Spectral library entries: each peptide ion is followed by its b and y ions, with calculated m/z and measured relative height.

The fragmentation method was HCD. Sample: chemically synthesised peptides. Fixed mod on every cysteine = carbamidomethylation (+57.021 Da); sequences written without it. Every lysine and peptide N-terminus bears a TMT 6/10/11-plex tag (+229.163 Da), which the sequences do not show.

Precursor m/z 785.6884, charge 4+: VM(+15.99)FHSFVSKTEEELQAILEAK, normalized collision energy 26
345.223 5 y4²⁺
376.276 20 y1
380.704 1 b4²⁺
401.765 2 y5²⁺
447.313 36 y2
497.755 2 b6²⁺
547.289 3 b7²⁺
576.355 51 y3
676.017 10 b13³⁺
689.440 50 y4
713.711 11 b14³⁺
756.398 55 b15³⁺
765.107 2 y16³⁺
769.434 2 b9²⁺
780.077 100 b16³⁺
802.524 11 y5
817.771 23 b17³⁺
855.466 5 b18³⁺
873.561 7 y6
898.480 6 b19³⁺
949.000 2 b12²⁺
1001.619 2 y7
1013.521 5 b13²⁺
1024.088 2 y14²⁺
1070.063 7 b14²⁺
1134.093 4 b15²⁺
1169.611 10 b16²⁺
1226.153 6 b17²⁺

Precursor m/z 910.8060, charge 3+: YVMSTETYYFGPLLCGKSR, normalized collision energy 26
175.119 28 y1
262.151 9 y2
338.719 5 y4²⁺
393.234 56 b1
418.734 6 y5²⁺
492.302 50 b2
580.345 49 y8²⁺
608.855 62 y9²⁺
623.342 34 b3
676.430 12 y4
682.390 47 y10²⁺
710.374 24 b4
763.921 36 y11²⁺
811.422 26 b5
836.461 37 y5
845.453 18 y12²⁺
895.977 15 y13²⁺
940.465 62 b6
949.545 24 y6
960.498 12 y14²⁺
1011.022 7 y15²⁺
1041.512 66 b7
1054.538 21 y16²⁺
1062.629 13 y7
1120.058 33 y17²⁺
1159.682 53 y8
1169.592 27 y18²⁺
1204.576 50 b8
1216.703 100 y9
1278.650 17 b18²⁺
1363.772 63 y10
1367.639 32 b9
1514.708 9 b10
1526.835 25 y11
1571.729 11 b11
1689.898 10 y12

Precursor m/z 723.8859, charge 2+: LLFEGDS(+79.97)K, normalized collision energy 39
343.254 100 b1
376.276 69 y1
456.338 61 b2
603.407 28 b3
732.449 22 b4
789.471 6 b5
904.498 23 b6

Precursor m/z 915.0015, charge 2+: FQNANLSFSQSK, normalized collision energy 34
376.276 73 y1
377.239 100 b1
463.308 80 y2
505.297 73 b2
591.366 47 y3
619.340 60 b3
678.398 67 y4
690.377 47 b4
804.420 67 b5
825.467 40 y5
912.499 73 y6
917.504 53 b6
1004.536 27 b7
1025.583 27 y7
1139.626 27 y8
1151.605 13 b8
1210.663 20 y9
1238.637 13 b9
1324.706 13 y10
1366.695 7 b10
1452.764 13 y11

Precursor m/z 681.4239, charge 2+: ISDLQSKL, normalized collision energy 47
343.254 31 b1
430.286 15 b2
489.360 14 y2
545.313 100 b3
576.392 19 y3
658.397 17 b4
704.450 11 y4
786.456 13 b5
817.534 8 y5
873.488 6 b6
932.561 2 y6
1019.593 7 y7

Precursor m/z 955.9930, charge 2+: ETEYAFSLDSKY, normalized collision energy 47
359.213 69 b1
460.260 43 b2
539.339 7 y2
589.303 100 b3
626.371 18 y3
741.398 4 y4
752.366 44 b4
823.404 25 b5
854.482 1 y5
941.514 2 y6
970.472 5 b6
1057.504 2 b7
1285.615 1 b9

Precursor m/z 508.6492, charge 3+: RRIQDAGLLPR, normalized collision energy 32
175.119 97 y1
271.690 12 b2²⁺
272.172 8 y2
392.261 10 b4²⁺
449.775 79 b5²⁺
485.293 9 b6²⁺
513.804 15 b7²⁺
555.361 23 y5
569.838 19 y10²⁺
570.346 63 b8²⁺
626.398 100 y6
626.888 72 b9²⁺
741.425 12 y7
982.568 18 y9